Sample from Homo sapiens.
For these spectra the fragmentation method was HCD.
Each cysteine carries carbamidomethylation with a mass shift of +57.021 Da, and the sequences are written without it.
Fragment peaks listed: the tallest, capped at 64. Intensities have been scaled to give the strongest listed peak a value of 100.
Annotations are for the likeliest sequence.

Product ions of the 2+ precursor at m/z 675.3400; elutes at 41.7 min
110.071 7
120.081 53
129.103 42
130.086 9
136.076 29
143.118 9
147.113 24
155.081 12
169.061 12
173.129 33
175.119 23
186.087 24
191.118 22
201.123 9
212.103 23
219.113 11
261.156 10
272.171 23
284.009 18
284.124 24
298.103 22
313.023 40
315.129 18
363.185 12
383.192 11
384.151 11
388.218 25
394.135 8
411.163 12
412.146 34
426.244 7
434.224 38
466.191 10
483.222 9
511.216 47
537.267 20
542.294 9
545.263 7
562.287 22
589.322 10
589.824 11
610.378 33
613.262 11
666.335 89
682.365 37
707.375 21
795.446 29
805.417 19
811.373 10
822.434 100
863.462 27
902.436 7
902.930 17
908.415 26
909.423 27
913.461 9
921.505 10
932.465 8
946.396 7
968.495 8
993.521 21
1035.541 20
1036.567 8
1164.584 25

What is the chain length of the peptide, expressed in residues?
A total of 12 residues.

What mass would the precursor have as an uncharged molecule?
Computed: 1348.665 Da. Method: (m/z − 1.00728) × 2.

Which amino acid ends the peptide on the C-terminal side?
Lysine (K)

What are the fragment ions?
147.113 -> y1; 363.185 -> y3; 434.224 -> y4; 562.287 -> y5; 822.434 -> y7; 921.505 -> y8; 1035.541 -> y9; 1164.584 -> y10; 186.087 -> b2; 315.129 -> b3; 129.103 -> y1-18; 130.086 -> y1-17; 545.263 -> y5-17; 805.417 -> y7-17; 169.061 -> b2-17; 298.103 -> b3-17; 411.163 -> b4-18; 412.146 -> b4-17; 511.216 -> b5-17; 666.335 -> precursor-18(2+); 120.081 -> immonium F

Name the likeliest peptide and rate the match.
QGENVFLQATDK
How sure: 99%

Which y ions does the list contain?
y1, y3, y4, y5, y7, y8, y9 and y10.